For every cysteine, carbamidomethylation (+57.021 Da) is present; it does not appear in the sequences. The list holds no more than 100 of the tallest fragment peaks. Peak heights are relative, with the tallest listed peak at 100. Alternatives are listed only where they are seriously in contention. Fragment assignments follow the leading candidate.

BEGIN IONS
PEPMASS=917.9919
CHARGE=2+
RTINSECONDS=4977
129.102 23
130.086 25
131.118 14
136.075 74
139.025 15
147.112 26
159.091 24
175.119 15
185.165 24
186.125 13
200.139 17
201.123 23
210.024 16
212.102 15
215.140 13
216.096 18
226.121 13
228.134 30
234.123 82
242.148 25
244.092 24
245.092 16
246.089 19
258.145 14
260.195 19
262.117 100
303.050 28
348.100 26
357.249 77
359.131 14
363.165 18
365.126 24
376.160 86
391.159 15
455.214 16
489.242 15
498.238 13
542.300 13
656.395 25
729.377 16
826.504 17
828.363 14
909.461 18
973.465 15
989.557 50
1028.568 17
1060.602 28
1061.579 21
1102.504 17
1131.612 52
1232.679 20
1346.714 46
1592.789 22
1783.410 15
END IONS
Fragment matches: {"129.102": "y1-H2O", "130.086": "y1-NH3", "136.075": "immonium Y", "147.112": "y1", "200.139": "NL-CO internal", "216.096": "NT internal", "228.134": "NL internal", "234.123": "a2", "245.092": "b2-NH3", "260.195": "y2", "262.117": "b2", "357.249": "y3", "359.131": "b3-NH3", "376.160": "b3", "489.242": "b4", "826.504": "y7", "909.461": "precursor-NH3^2+", "989.557": "y8", "1060.602": "y9", "1232.679": "y11", "1346.714": "y12"}
Rank 1: NFNLNTAAYLEVQPLK
Posterior probability: 99%
Elemental formula: C84H131N21O25; Calculated mass: 1833.9625 Da; Precursor mass error: +3.7 ppm; Cleavages seen: 10 of 15; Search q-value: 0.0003

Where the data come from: The protease here was trypsin. Run on Q Exactive HF.